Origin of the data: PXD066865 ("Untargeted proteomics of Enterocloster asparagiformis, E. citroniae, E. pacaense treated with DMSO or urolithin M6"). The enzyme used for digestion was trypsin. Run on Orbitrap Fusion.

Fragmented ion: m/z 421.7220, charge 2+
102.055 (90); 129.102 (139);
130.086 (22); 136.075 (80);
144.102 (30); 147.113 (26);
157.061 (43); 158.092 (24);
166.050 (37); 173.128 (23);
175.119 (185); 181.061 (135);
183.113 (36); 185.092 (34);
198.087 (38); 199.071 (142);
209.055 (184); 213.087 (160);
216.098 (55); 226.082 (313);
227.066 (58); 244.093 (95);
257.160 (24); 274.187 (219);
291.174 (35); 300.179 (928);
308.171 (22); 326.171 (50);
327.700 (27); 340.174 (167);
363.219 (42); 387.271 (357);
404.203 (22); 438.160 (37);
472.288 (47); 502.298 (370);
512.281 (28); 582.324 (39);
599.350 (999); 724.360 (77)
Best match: ENPDIVR [high]
Modifications: none; Chemical formula: C35H59N11O13; Mass error: +0.1 ppm; Explained intensity: 75%; Order not shown by the fragments: E1-N2
Marked peaks: 102.055 a1 | 158.092 y1-NH3 | 175.119 y1 | 185.092 int. PD-CO | 213.087 int. PD | 216.098 a2 | 226.082 b2-H2O | 227.066 b2-NH3 | 244.093 b2 | 257.160 y2-NH3 | 274.187 y2 | 291.174 y5-H2O^2+ | 300.179 y5^2+ | 326.171 int. PDI | 387.271 y3 | 438.160 b4-H2O | 502.298 y4 | 582.324 y5-NH3 | 599.350 y5